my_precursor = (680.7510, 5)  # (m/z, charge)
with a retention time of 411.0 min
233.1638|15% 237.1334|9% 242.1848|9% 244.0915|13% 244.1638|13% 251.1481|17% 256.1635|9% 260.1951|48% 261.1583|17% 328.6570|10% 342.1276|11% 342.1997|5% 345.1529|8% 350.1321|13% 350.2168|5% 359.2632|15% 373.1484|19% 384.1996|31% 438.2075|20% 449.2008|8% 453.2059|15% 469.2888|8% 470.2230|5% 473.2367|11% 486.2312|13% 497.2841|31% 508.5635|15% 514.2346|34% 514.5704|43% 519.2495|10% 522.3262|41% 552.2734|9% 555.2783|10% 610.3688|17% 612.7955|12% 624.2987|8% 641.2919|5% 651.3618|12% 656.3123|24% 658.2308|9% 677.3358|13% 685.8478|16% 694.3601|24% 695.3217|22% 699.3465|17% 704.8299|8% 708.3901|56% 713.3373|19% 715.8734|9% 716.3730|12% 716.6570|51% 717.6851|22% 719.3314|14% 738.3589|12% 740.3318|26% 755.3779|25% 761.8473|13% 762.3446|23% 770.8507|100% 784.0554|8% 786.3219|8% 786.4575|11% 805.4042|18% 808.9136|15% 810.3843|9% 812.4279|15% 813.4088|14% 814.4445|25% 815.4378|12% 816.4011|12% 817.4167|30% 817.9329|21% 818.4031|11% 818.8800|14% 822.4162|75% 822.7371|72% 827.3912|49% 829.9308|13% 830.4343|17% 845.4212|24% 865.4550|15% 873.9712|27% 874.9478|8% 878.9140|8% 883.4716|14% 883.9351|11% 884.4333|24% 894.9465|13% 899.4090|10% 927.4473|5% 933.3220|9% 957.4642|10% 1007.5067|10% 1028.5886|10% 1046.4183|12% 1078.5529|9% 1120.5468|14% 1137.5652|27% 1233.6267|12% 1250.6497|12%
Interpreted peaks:
mz,ion
233.16,int FI-CO
237.13,int VH
242.18,y2-H2O
251.15,int HI
260.20,y2
261.16,int FI
342.13,int PED
342.20,int DLI
350.13,int GEY
350.22,int VHI
359.26,y3
384.20,int FVH
438.21,b4
449.20,int GEYV
453.21,int HISD
470.22,int KPED
497.28,int IFVH
514.23,b14^3+
514.57,b14^3+ isotope
522.33,y4
555.28,b10^2+
612.80,b11^2+
651.36,y5
656.31,b12^2+
658.23,int PEDSND
677.34,prec-NH3^5+
685.85,y12-NH3^2+
694.36,y12^2+
704.83,b13-NH3^2+
708.39,y6
713.34,b13^2+
738.36,b7-NH3
755.38,b7
761.85,b14-H2O^2+
762.34,b14-NH3^2+
770.85,b14^2+
784.06,b21^3+
805.40,y7-NH3
808.91,y14-NH3^2+
817.42,y14^2+
818.88,b15-NH3^2+
827.39,b15^2+
865.46,b8-H2O
873.97,y15^2+
883.47,b8
883.94,b16^2+
957.46,b17^2+
1120.55,y10-NH3
1137.57,y10
1233.63,y11-NH3
1250.65,y11
Candidate sequences:
1. DKGHGFIKPEDSNDLIFVHISDINGEYVLK, 0.99
Elemental formula: C154H235N39O48
Mass error: +1.2 ppm
Bond coverage: 20 of 29
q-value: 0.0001
From protein: CSD domain-containing protein (TRIADDRAFT_20474, B3RN06)
Protein positions: 49-78
Observed mass: 3398.719 Da

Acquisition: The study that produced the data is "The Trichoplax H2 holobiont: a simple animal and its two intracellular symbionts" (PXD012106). The sample derives from Trichoplax sp. H2. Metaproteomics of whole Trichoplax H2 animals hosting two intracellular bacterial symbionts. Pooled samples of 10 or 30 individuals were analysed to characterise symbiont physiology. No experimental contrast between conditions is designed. Sample conditions: material: whole animals. Proteins were proteolysed with trypsin. Setup: Q Exactive, HCD.